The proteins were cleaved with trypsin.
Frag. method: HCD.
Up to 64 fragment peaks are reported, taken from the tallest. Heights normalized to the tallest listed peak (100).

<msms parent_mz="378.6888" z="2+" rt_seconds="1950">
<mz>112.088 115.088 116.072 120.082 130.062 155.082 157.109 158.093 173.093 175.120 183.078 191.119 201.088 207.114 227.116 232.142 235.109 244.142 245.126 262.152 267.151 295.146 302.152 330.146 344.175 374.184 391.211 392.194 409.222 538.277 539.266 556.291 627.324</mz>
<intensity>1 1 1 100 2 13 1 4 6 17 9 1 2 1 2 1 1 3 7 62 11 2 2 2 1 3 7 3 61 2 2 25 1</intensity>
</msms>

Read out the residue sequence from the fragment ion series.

The precursor's neutral mass is 755.363 Da, given m/z 378.6888 and charge 2+.

y series, read from the C-terminus, starting from water plus a proton (19.018):
y1 175.120: +156.102 = R
y2 262.152: +87.032 = S
y3 409.222: +147.070 = F
y4 556.291: +147.069 = F
y5 627.324: +71.033 = A
From: last y ion; to: whole peptide (MH+); difference: 129.05 = E

For the matched peptide, EAFFSR, the calculated mass is 755.360 Da.

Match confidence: 99%
Labelled peaks: Imm-F (120.08) | y2 (262.15) | y3 (409.22) | y4 (556.29) | y1 (175.12) | internal FF-CO (267.15) | b2-H2O (183.08) | y3-H2O (391.21) | y2-NH3 (245.13) | a2 (173.09) | y1-NH3 (158.09) | y3-NH3 (392.19) | y2-H2O (244.14) | b2 (201.09) | y4-H2O (538.28) | internal FF (295.15) | b3-H2O (330.15) | y4-NH3 (539.27) | y1-H2O (157.11) | internal FS (235.11) | Imm-R-NH3 (112.09) | y5 (627.32) | internal FS-CO (207.11)